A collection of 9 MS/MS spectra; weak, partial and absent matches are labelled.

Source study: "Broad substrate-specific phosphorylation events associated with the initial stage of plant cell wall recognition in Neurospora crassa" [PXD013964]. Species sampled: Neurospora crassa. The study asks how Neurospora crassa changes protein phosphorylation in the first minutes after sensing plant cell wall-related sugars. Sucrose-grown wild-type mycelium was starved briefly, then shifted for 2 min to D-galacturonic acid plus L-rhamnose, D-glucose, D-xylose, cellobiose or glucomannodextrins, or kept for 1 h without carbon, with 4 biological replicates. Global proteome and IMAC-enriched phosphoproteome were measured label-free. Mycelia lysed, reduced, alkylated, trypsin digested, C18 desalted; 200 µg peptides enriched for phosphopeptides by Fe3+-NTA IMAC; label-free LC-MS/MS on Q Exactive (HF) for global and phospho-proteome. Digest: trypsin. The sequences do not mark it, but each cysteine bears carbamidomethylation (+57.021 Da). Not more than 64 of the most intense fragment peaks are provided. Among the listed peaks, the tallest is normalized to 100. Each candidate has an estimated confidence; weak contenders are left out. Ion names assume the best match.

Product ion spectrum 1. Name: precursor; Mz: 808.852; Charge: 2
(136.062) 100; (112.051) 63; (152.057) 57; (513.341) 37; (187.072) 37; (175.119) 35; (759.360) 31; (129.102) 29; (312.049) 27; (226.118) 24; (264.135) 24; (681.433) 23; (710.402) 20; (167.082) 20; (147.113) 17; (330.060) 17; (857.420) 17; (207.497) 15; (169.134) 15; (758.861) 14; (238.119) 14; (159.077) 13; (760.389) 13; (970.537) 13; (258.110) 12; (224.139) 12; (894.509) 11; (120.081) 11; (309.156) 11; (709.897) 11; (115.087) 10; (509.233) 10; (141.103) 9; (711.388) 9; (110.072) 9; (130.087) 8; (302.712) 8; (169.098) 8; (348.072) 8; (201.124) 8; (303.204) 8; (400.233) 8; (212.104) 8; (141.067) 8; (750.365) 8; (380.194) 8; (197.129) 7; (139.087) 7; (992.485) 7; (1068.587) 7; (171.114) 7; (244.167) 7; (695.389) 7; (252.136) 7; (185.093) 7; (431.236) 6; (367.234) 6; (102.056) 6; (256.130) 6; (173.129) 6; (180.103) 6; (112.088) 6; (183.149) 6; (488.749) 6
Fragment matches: 102.056 -> imm(E) | 129.102 -> y1-18 | 130.087 -> y1-17 | 147.113 -> y1 | 159.077 -> a2 | 187.072 -> b2 | 258.110 -> b3 | 303.204 -> y3 | 513.341 -> y5 | 681.433 -> y7 | 894.509 -> y10-98 | 992.485 -> y10
Possible identities:
1. GEASS(ph)ISGS(ph)PAPLGVK [long shot, 35%]
2. GEASS(ph)IS(ph)GSPAPLGVK [long shot, 25%]
3. GEAS(ph)SIS(ph)GSPAPLGVK [long shot, 15%]
4. GEAS(ph)SISGS(ph)PAPLGVK [long shot, 15%]
Protein: Chromodomain helicase (crf6-1, V5IRK0)

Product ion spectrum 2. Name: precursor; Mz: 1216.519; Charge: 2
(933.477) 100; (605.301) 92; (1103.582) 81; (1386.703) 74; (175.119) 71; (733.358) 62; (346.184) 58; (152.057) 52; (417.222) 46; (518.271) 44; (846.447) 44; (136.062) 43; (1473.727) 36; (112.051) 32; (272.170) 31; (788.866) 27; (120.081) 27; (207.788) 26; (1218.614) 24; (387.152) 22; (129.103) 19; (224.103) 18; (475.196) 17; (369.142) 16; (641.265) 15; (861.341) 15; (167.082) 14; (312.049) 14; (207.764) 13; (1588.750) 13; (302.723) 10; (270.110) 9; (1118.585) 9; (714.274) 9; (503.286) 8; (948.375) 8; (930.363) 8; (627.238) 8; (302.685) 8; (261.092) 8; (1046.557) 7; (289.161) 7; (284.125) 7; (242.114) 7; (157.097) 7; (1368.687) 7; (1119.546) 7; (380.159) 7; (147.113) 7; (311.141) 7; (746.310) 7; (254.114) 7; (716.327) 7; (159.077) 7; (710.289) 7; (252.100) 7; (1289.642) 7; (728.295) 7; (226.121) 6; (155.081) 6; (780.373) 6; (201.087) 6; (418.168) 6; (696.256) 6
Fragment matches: 120.081 -> imm(F) | 155.081 -> GP internal | 175.119 -> y1 | 224.103 -> GPS-18 internal | 242.114 -> GPS internal | 284.125 -> PAD internal | 289.161 -> y2 | 346.184 -> y3 | 387.152 -> PSSD internal | 417.222 -> y4 | 418.168 -> b5-98 | 475.196 -> b6-98 | 518.271 -> y5 | 605.301 -> y6 | 716.327 -> y7-17 | 733.358 -> y7 | 746.310 -> b9-98 | 846.447 -> y8 | 861.341 -> b10-98 | 933.477 -> y9 | 948.375 -> b11-98 | 1046.557 -> y10 | 1103.582 -> y11 | 1218.614 -> y12 | 1289.642 -> y13 | 1368.687 -> y14-18 | 1386.703 -> y14 | 1473.727 -> y15 | 1588.750 -> y16
Possible identities:
1. FSGGS(ph)GPSSDSPADGLSLQSTAGNR [toss-up, 45%]
2. FS(ph)GGSGPSSDSPADGLSLQSTAGNR [long shot, 20%]
3. FSGGSGPS(ph)SDSPADGLSLQSTAGNR [long shot, 15%]
4. FSGGSGPSS(ph)DSPADGLSLQSTAGNR [long shot, 15%]
Protein: MAP kinase activator (NCU06593, Q7S9S2)

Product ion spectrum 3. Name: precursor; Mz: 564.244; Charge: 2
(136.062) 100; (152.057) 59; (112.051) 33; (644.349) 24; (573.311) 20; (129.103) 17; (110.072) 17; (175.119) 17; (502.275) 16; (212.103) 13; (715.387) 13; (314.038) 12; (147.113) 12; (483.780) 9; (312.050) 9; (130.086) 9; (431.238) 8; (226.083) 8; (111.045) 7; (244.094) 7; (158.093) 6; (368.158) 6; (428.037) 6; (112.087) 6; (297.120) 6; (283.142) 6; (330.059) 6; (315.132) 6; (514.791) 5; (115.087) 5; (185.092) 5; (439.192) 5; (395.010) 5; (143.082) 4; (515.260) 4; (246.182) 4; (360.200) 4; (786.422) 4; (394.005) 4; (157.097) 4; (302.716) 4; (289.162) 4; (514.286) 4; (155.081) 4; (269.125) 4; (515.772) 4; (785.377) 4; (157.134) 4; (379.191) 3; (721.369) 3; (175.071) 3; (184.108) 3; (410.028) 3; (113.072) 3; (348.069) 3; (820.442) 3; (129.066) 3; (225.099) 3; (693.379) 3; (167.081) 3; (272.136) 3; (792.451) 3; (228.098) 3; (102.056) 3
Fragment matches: 112.087 -> imm(R-17) | 158.093 -> y1-17 | 175.071 -> b2 | 175.119 -> y1 | 244.094 -> b3-98 | 272.136 -> y3-17 | 289.162 -> y3 | 315.132 -> b4-98 | 360.200 -> y4 | 431.238 -> y5 | 502.275 -> y6 | 515.260 -> precursor-98^2 | 573.311 -> y7 | 644.349 -> y8 | 715.387 -> y9 | 786.422 -> y10
Possible identities:
1. SSS(ph)AAAAAAAGGR [likely, 75%]
2. S(ph)SSAAAAAAAGGR [long shot, 10%]
3. SS(ph)SAAAAAAAGGR [long shot, 10%]
Protein: Golgi apparatus membrane protein TVP38 (NCU07417, Q7S1F6)

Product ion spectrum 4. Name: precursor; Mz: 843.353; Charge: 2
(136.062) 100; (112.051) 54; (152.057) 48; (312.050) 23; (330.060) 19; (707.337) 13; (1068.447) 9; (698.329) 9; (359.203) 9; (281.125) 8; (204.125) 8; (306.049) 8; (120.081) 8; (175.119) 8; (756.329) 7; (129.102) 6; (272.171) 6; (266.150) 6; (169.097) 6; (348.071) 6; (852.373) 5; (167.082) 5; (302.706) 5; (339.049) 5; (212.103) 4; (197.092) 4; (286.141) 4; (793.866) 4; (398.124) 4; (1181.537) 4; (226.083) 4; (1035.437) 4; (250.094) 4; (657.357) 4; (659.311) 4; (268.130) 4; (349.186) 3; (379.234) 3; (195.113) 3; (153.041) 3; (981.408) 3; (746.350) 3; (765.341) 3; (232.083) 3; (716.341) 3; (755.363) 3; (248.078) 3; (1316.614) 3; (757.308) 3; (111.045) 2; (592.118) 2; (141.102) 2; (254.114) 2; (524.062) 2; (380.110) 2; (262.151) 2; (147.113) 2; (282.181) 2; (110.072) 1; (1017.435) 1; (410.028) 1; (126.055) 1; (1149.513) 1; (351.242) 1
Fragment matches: 175.119 -> y1 | 254.114 -> b3-18 | 262.151 -> y2 | 359.203 -> y3 | 659.311 -> y7-98 | 707.337 -> y15-98^2 | 756.329 -> y15^2 | 1035.437 -> y11-98 | 1316.614 -> y14-98
Possible identities:
1. SSPPALSSSDSGSS(ph)PSR [long shot, 35%]
2. SSPPALS(ph)SSDSGSSPSR [long shot, 15%]
3. SSPPALSSSDS(ph)GSSPSR [long shot, 10%]
4. SSPPALSSSDSGS(ph)SPSR [long shot, 10%]

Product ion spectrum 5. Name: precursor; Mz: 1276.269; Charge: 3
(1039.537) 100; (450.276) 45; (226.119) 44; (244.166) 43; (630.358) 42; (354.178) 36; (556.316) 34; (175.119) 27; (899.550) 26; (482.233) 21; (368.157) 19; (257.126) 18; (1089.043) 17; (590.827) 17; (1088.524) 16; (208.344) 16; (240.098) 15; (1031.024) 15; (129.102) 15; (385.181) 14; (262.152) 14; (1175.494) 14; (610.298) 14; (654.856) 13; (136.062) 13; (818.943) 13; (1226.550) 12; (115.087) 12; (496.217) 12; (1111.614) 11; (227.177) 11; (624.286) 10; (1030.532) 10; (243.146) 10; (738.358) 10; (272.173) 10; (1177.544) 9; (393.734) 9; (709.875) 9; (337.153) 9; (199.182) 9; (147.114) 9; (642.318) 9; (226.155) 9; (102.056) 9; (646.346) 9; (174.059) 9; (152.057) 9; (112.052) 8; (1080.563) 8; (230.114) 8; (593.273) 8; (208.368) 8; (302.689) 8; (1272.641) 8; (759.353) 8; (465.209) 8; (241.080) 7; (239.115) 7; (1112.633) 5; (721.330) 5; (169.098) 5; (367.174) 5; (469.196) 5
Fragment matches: 102.056 -> imm(E) | 174.059 -> b1 | 175.119 -> y1 | 262.152 -> y2 | 354.178 -> PQQ internal | 385.181 -> QQQ internal | 393.734 -> y7^2 | 450.276 -> y8^2 | 556.316 -> y10^2 | 590.827 -> y11-98^2 | 610.298 -> PQQQQ internal | 630.358 -> y6 | 654.856 -> y12-98^2 | 738.358 -> PQQQQQ internal | 818.943 -> y15-98^2 | 899.550 -> y8 | 1039.537 -> y19-98^2 | 1088.524 -> y19^2
Possible identities:
1. (ac)-MEPQQQQQQQQQVPSEQSLQQS(ph)PDLRPASLSR [very likely, 90%]
Molecular formula: C154H253N50O60PS
Bonds covered: 8 of 31
Protein: Calcineurin binding protein (NCU01504, Q1K5K7)

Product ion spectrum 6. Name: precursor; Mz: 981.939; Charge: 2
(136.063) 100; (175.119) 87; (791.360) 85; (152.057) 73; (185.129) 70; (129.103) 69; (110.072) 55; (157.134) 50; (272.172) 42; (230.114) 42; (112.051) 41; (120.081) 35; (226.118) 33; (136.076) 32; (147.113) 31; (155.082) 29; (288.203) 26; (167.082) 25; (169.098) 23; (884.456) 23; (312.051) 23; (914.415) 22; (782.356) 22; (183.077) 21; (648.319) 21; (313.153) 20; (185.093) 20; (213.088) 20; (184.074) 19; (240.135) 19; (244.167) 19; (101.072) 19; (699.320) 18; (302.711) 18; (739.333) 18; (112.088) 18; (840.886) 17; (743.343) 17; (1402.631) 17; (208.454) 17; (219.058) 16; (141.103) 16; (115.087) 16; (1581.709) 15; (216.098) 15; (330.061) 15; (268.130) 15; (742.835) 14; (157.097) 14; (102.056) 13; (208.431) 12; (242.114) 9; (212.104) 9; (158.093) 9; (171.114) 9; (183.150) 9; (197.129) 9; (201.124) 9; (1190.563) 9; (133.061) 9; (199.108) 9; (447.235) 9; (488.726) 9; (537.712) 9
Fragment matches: 101.072 -> imm(Q) | 102.056 -> imm(E) | 110.072 -> imm(H) | 112.088 -> imm(R-17) | 157.134 -> a2 | 158.093 -> y1-17 | 175.119 -> y1 | 185.129 -> b2 | 216.098 -> SGA internal | 242.114 -> PSG internal | 288.203 -> y2 | 313.153 -> PSGA internal | 648.319 -> y5 | 699.320 -> y13-98^2 | 742.835 -> y14-98^2 | 743.343 -> y14-98^2 M+1 | 791.360 -> y15-98^2 | 840.886 -> y16-98^2 | 914.415 -> y7 | 1581.709 -> y15-98
Possible identities:
1. AIVPSGAS(ph)TGQHEACELR [toss-up, 55%]
2. AIVPSGAST(ph)GQHEACELR [long shot, 30%]
3. AIVPS(ph)GASTGQHEACELR [long shot, 5%]
Protein: Enolase (emp-7, Q7RV85)

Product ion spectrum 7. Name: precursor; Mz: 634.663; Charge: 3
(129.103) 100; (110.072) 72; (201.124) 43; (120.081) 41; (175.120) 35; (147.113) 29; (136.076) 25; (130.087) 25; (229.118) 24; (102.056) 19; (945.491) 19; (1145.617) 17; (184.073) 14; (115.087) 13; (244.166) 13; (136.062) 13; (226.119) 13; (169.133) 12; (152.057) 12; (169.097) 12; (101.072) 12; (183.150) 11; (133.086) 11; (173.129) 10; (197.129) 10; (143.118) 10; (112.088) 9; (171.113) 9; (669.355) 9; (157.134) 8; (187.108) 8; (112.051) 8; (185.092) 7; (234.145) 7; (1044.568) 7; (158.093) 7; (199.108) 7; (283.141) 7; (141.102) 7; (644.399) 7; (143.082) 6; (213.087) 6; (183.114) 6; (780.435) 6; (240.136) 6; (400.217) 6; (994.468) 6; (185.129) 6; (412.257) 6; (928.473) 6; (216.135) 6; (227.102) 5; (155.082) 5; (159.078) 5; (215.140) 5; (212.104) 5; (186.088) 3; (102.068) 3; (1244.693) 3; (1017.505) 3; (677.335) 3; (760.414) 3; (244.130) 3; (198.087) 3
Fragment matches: 101.072 -> imm(Q) | 102.056 -> imm(E) | 112.088 -> imm(R-17) | 129.103 -> y1-18 | 130.087 -> y1-17 | 147.113 -> y1 | 201.124 -> a2 | 216.135 -> y2-18 | 229.118 -> b2 | 234.145 -> y2 | 400.217 -> GDKV internal | 760.414 -> y6 | 928.473 -> y8-17 | 945.491 -> y8 | 1044.568 -> y9 | 1145.617 -> y10 | 1244.693 -> y11
Possible identities:
1. VEEGDKVTVGQCRPLSK [near certain, 99%]
Molecular formula: C79H136N24O28S
Bonds covered: 8 of 16
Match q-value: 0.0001
Protein: 40S ribosomal protein S11 (NCU03102, Q7SFZ2)

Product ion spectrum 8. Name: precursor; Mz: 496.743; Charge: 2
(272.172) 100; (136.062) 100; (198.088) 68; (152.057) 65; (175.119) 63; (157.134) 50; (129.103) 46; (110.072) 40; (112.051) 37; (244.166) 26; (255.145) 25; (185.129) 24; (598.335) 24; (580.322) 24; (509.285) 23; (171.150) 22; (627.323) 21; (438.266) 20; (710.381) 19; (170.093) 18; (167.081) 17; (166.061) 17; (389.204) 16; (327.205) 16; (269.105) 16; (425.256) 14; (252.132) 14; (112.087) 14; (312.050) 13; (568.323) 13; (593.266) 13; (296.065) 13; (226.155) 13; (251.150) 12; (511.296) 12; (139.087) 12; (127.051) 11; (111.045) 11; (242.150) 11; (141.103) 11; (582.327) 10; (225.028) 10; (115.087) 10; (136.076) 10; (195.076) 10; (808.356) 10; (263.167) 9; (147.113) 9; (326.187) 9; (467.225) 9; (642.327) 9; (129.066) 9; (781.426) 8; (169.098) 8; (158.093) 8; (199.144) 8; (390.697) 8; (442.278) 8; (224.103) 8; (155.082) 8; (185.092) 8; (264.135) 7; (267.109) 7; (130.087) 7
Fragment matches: 129.103 -> y1-18 | 130.087 -> y1-17 | 147.113 -> y1 | 157.134 -> a2 | 185.129 -> b2 | 226.155 -> y2-18 | 242.150 -> b3 | 244.166 -> y2 | 327.205 -> y3-98 | 582.327 -> y6-98 | 593.266 -> y5 | 710.381 -> y8-98 | 781.426 -> y9-98 | 808.356 -> y8
Possible identities:
1. LAGASPAT(ph)PK [very likely, 90%]
2. LAGAS(ph)PATPK [long shot, 5%]
Molecular formula: C40H70N11O16P
Bonds covered: 5 of 9
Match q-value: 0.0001
Protein: Polarized growth protein Boi2 (NCU06648, Q7S7I3)

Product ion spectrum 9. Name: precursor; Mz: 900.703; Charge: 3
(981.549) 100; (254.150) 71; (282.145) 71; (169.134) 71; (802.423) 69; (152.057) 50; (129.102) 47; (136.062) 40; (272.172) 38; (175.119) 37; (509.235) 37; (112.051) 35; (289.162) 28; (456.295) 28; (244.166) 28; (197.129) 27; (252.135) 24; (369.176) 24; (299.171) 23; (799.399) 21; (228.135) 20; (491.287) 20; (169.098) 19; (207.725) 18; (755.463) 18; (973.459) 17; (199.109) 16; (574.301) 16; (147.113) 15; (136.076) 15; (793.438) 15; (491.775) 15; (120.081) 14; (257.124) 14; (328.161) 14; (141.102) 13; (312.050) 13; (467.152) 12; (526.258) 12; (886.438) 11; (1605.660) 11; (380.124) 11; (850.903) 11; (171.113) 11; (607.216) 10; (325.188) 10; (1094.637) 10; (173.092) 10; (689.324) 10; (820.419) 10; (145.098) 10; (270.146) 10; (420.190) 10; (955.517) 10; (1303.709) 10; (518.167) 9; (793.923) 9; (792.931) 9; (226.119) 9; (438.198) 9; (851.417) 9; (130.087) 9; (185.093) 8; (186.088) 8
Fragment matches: none made
Possible identities: not identified